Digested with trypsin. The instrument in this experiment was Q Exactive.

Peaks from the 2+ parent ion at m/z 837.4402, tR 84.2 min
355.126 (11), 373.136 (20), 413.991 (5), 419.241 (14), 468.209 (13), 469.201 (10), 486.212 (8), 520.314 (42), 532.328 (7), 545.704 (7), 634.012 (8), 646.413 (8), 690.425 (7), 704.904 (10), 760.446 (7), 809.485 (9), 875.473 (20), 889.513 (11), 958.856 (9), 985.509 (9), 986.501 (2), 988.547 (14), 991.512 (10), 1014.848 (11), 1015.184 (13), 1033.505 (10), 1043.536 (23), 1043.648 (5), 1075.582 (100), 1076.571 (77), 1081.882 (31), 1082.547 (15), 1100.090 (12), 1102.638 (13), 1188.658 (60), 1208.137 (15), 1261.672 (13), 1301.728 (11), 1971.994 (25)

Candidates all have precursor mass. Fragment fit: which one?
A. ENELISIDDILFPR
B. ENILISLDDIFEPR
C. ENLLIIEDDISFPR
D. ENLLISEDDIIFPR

A (ENELISIDDILFPR).

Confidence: 0.99
Fragment matches:
| m/z | ion |
|---|---|
| 419.241 | y3 +FPR |
| 532.328 | y4 +L |
| 760.446 | y6 +DI |
| 875.473 | y7 +D |
| 988.547 | y8 +I |
| 1075.582 | y9 +S |
| 1188.658 | y10 +I |
| 1301.728 | y11 +L |
| 373.136 | b3 +ENE |
| 486.212 | b4 +L |
| 355.126 | b3-H2O |
| 468.209 | b4-H2O |
| 469.201 | b4-NH3 |